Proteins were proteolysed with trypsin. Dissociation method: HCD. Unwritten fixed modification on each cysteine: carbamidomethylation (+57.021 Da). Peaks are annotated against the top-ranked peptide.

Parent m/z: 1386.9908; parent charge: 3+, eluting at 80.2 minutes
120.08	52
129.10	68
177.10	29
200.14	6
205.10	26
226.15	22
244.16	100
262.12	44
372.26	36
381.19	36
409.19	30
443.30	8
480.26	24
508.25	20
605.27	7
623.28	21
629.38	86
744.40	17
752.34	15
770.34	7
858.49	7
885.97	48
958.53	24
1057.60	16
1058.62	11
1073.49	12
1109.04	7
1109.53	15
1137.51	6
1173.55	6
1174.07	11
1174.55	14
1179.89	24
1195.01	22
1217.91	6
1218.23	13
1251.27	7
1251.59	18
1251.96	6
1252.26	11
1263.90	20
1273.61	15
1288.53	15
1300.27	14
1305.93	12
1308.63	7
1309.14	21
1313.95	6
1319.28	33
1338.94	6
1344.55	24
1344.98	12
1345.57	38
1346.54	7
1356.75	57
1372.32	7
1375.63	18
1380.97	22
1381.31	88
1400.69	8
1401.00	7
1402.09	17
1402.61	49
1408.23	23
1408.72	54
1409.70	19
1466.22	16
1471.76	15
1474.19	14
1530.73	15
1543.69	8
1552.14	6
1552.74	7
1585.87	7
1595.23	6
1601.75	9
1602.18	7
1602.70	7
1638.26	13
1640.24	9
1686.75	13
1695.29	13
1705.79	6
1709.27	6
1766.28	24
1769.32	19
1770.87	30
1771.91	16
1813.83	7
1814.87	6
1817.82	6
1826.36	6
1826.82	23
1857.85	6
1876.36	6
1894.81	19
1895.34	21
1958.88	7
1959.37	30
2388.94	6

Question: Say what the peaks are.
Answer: 120.08 (F immonium), 129.10 (y1-H2O), 177.10 (a2), 200.14 (AK internal), 205.10 (b2), 226.15 (y2-H2O), 244.16 (y2), 262.12 (b3), 372.26 (y3), 381.19 (a4), 409.19 (b4), 443.30 (y4), 480.26 (a5), 508.25 (b5), 605.27 (b6-H2O), 623.28 (b6), 629.38 (y5), 744.40 (y6), 752.34 (b7-H2O), 770.34 (b7), 885.97 (y16^2+), 958.53 (y8), 1057.60 (y9), 1109.04 (y20^2+), 1109.53 (y20^2+ M+1), 1137.51 (b21^2+), 1173.55 (y21^2+), 1195.01 (b22^2+), 1308.63 (y24^2+), 1344.55 (b12), 1356.75 (y12), 1380.97 (precursor-H2O^3+), 1381.31 (precursor-NH3^3+), 1402.09 (b26^2+), 1408.23 (y26^2+), 1543.69 (b14), 1695.29 (y31^2+), 1813.83 (b17), 1817.82 (y33-NH3^2+), 1826.36 (y33^2+)

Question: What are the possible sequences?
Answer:
#1 GFGFVDFNSEEDAKAAKEAMEDGEIDGNKVTLDWAKPK	almost certain